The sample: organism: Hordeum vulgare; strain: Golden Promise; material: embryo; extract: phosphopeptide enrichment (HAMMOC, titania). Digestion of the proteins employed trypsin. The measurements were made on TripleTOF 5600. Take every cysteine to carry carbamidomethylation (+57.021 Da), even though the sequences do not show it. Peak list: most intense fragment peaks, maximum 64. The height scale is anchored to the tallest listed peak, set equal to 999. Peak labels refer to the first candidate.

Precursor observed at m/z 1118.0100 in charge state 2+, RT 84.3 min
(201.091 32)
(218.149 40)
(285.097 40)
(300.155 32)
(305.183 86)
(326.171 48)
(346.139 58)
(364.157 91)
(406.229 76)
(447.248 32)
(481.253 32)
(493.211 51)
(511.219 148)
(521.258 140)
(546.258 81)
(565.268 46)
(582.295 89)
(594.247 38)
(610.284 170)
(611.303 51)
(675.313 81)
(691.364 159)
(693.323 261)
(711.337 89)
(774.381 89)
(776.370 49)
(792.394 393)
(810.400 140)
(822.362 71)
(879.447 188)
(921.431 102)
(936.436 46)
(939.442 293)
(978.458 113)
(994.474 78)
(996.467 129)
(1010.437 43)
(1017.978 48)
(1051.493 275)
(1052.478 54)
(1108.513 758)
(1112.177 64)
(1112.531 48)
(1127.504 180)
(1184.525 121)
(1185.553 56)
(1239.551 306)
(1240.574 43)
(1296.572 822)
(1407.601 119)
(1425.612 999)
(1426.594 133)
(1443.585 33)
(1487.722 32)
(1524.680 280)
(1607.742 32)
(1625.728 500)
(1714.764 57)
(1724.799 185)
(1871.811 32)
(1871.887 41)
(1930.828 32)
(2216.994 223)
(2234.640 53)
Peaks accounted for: 218.15 y2; 305.18 y3; 406.23 y4; 521.26 y5; 691.36 y7; 792.39 y8; 879.45 y9; 994.47 y10; 1051.49 y11; 1108.51 y12; 1239.55 y13; 1296.57 y14; 1425.61 y15; 1524.68 y16; 1625.73 y17; 1724.80 y18; 1871.89 y19; 936.44 y19²⁺; 1017.98 y20²⁺; 364.16 b3; 511.22 b4; 610.28 b5; 711.34 b6; 810.40 b7; 939.44 b8; 996.47 b9; 1127.50 b10; 1184.53 b11; 1443.59 b14; 1714.76 b17; 1930.83 b19; 1407.60 y15-H2O; 1607.74 y17-H2O; 346.14 b3-H2O; 493.21 b4-H2O; 693.32 b6-H2O; 921.43 b8-H2O; 978.46 b9-H2O; 582.30 a5
What it could be:
  EAYFVTVEGMGGDSTGLDTSAK (0.99)
PTMs: none | Chemical formula: C95H147N23O37S | Calculated monoisotopic mass: 2234.0049 Da | Precursor error: +0.2 ppm | Intensity explained: 84% | Measured neutral mass: 2234.005 Da | Order taken from the database: E1-A2, G16-L17, A21-K22